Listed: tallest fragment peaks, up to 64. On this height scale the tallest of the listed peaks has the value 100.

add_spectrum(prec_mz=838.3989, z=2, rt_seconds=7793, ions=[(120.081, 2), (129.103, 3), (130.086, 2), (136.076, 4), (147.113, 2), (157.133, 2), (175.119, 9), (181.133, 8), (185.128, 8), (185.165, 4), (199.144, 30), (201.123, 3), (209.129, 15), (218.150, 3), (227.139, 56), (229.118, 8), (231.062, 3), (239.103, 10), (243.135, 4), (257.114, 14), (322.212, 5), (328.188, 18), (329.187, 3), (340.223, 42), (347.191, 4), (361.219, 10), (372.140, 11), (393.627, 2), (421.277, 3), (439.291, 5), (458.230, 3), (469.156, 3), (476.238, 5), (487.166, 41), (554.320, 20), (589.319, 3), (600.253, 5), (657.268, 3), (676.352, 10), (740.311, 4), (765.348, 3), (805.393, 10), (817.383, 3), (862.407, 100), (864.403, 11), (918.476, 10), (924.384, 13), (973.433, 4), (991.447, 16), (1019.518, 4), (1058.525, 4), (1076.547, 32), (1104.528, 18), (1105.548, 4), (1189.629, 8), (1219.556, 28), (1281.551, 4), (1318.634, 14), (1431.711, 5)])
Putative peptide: [+42.0106]-VDDDLGTIESLEEAK
Match confidence: fairly confident
PTMs: acetylation on the N-terminus
Molecular formula: C70H114N16O31
Calculated monoisotopic mass: 1674.7836 Da
Share of listed intensity explained: 30%
From protein: Myosin-10 (Myh10, Q61879)
Location: 1380-1394
Organism: Mus musculus
Precursor neutral mass: 1674.783 Da
What each peak is: 129.103 y1-H2O+, 130.086 y1-NH3+, 147.113 y1+, 201.123 y2-NH3+, 218.150 y2+, 229.118 a2+, 239.103 b2-H2O+, 257.114 b2+, 347.191 y3+, 372.140 b3+, 458.230 y4-H2O+, 469.156 b4-H2O+, 476.238 y4+, 487.166 b4+, 589.319 y5+, 600.253 b5+, 657.268 b6+, 676.352 y6+, 740.311 b7-H2O+, 805.393 y7+, 918.476 y8+, 1019.518 y9+, 1058.525 y10-H2O+, 1076.547 y10+, 1189.629 y11+

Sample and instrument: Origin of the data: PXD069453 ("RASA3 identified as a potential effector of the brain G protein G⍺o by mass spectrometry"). The analysed material came from Mus musculus. The sample: material: whole brain lysate immunoprecipitate; treatment: control IgG IP; extract: gel plug in-gel tryptic digest. Digestion of the proteins employed trypsin. Measured on Q Exactive Plus.